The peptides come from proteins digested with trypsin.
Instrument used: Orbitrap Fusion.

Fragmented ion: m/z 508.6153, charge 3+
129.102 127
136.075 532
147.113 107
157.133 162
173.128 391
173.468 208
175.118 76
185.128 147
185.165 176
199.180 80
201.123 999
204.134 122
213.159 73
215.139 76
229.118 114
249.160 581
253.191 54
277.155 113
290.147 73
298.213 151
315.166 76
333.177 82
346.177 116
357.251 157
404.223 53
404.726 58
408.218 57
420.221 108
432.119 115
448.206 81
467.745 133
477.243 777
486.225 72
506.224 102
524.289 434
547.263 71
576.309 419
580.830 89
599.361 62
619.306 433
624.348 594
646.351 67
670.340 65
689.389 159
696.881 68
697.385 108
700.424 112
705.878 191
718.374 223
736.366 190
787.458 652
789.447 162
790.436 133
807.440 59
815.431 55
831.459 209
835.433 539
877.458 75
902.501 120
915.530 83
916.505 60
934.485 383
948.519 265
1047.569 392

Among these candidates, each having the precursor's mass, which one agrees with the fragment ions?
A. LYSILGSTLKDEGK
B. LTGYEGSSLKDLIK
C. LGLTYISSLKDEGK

A

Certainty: confident, 99%
Annotated peaks:
y1-18: 129.102
imm Y: 136.075
y1: 147.113
y2: 204.134
a2: 249.160
b2: 277.155
y3-18: 315.166
y3: 333.177
b3-18: 346.177
y4: 448.206
y9^2: 467.745
y10^2: 524.289
y11^2: 580.830
y12^2: 624.348
y6: 689.389
y13-18^2: 696.881
y13-18^2 iso1: 697.385
y13^2: 705.878
y7: 790.436
y8: 877.458
y9: 934.485
y10: 1047.569